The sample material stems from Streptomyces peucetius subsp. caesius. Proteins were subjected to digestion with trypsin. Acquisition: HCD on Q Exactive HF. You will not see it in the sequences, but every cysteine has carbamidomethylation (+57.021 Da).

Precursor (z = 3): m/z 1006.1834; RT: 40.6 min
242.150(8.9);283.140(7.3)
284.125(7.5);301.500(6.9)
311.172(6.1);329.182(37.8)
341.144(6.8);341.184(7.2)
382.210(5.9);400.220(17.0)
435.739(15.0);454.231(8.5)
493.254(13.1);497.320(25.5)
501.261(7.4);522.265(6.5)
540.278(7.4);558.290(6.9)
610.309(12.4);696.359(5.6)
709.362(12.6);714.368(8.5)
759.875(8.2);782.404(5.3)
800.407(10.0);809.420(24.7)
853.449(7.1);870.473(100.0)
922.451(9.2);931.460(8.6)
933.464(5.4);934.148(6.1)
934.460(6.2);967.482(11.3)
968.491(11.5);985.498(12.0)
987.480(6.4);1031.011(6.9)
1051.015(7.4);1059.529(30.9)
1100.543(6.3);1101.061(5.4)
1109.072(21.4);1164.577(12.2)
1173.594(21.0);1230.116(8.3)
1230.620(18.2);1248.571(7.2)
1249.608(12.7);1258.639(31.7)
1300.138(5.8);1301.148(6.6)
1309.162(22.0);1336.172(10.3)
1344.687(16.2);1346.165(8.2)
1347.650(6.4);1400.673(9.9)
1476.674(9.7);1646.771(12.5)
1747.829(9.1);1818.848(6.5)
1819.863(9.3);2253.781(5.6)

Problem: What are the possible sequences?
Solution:
1. SLQATGLEVGSIQDVTPTPHN[Deamidated]GCRPPKR, probability 0.99

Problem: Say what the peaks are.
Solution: 242.15 (int(LQ)) | 311.17 (b3-H2O) | 329.18 (b3) | 382.21 (b4-H2O) | 400.22 (b4) | 435.74 (y7++) | 493.25 (y8++) | 497.32 (y4) | 501.26 (b5) | 540.28 (b6-H2O) | 558.29 (b6) | 610.31 (y10++) | 709.36 (y12++) | 759.88 (y13++) | 782.40 (b8-H2O) | 800.41 (b8) | 809.42 (y14++) | 853.45 (y7-NH3) | 870.47 (y7) | 922.45 (y16-NH3++) | 985.50 (y8) | 1031.01 (y18++) | 1051.02 (y19-NH3++) | 1059.53 (y19++) | 1100.54 (y20-NH3++) | 1109.07 (y20++) | 1164.58 (y21-H2O++) | 1173.59 (y21++) | 1230.12 (y22++) | 1230.62 (y22++ iso1) | 1258.64 (y23++) | 1300.14 (b25-H2O++) | 1336.17 (y25-NH3++) | 1344.69 (y25++) | 1400.67 (y12-NH3)

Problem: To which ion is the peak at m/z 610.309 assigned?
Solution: m/z 610.309 is due to y10++, that is, the last 10 residues (PHNGCRPPKR), charge 2+.

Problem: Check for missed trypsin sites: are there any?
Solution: Missed after K27; count 1.

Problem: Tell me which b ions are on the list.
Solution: b3, b4, b5, b6 and b8.